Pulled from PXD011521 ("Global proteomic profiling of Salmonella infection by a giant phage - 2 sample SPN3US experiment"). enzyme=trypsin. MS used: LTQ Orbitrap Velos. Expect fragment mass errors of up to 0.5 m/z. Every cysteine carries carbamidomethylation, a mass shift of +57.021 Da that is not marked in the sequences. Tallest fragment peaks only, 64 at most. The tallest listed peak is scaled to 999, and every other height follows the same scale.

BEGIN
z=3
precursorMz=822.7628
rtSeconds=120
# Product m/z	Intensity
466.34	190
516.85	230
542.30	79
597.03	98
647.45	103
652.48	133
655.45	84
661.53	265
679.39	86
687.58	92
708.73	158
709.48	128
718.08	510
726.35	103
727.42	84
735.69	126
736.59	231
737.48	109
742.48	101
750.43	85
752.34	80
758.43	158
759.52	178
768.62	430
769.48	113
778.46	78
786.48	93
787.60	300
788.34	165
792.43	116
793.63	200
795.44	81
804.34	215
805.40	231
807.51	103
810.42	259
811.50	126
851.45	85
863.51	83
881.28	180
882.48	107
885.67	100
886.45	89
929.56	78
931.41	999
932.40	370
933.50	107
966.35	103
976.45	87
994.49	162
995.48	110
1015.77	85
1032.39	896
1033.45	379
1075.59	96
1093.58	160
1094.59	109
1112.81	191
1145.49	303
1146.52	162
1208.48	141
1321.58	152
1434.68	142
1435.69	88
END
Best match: ELPDELLALVDIITPNE[Methyl]TEAEK
Estimated probability: 10%
Also possible: ELPDELLALVDIITPNETE[Methyl]AEK (confidence 10%); ELPDELLALVDIITPNETEAE[Methyl]K (confidence 10%); other (confidence 70%)
Explained peaks, assuming the first:
mz,ion
931.41,y8
1032.39,y9
718.08,b13²⁺
768.62,b14²⁺
1033.45,y9+i
932.40,y8+i
1145.49,y10
661.53,b12²⁺
810.42,b7
516.85,y9²⁺
793.63,y14²⁺
1112.81,y20²⁺
466.34,y8²⁺
759.52,b14-H2O²⁺
1146.52,y10+i
994.49,b9
1093.58,b10
1321.58,b12
1434.68,b13
652.48,b12-H2O²⁺
811.50,b7+i
995.48,b9+i
1094.59,b10+i
885.67,y16²⁺
1075.59,b10-H2O
687.58,y12²⁺
1435.69,b13+i
976.45,b9-H2O